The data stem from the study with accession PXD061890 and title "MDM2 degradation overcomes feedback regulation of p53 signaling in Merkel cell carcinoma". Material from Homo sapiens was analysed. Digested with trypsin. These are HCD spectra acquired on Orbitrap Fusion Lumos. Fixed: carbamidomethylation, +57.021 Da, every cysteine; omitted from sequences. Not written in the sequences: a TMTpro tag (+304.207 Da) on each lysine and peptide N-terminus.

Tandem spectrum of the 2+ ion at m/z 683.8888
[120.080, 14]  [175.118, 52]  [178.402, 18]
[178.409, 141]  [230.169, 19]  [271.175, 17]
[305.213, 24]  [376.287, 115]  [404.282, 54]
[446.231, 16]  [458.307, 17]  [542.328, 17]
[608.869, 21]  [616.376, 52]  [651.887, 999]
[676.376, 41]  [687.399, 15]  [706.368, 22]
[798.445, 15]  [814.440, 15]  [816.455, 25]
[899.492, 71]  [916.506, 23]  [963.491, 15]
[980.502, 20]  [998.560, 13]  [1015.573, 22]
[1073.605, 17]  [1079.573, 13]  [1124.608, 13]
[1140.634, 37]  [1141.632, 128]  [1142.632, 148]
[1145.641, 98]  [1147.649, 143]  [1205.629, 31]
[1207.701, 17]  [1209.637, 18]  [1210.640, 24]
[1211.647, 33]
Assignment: VM(ox)AEGTAVLR 99%
Precursor mass error: +1.4 ppm; Backbone bonds with an ion: 7 of 9; Protein: MOB-like protein phocein (MOB4, Q9Y3A3); Position in protein: 2-11; Measured neutral mass: 1365.763 Da
Peak assignments:
[120.080, 14] [unassigned]  [175.118, 52] [y1]  [178.402, 18] [unassigned]
[178.409, 141] [unassigned]  [230.169, 19] [unassigned]  [271.175, 17] [y2-NH3]
[305.213, 24] [cleaved tag]  [376.287, 115] [a1]  [404.282, 54] [b1]
[446.231, 16] [unassigned]  [458.307, 17] [y4]  [542.328, 17] [y5-NH3]
[608.869, 21] [unassigned]  [616.376, 52] [y6]  [651.887, 999] [precursor-CH4SO 2+]
[676.376, 41] [unassigned]  [687.399, 15] [b4-CH4SO]  [706.368, 22] [unassigned]
[798.445, 15] [y8-H2O]  [814.440, 15] [unassigned]  [816.455, 25] [y8]
[899.492, 71] [y9-CH4SO]  [916.506, 23] [b7-CH4SO]  [963.491, 15] [y9]
[980.502, 20] [b7]  [998.560, 13] [unassigned]  [1015.573, 22] [b8-CH4SO]
[1073.605, 17] [unassigned]  [1079.573, 13] [b8]  [1124.608, 13] [unassigned]
[1140.634, 37] [unassigned]  [1141.632, 128] [unassigned]  [1142.632, 148] [unassigned]
[1145.641, 98] [unassigned]  [1147.649, 143] [unassigned]  [1205.629, 31] [unassigned]
[1207.701, 17] [unassigned]  [1209.637, 18] [unassigned]  [1210.640, 24] [unassigned]
[1211.647, 33] [unassigned]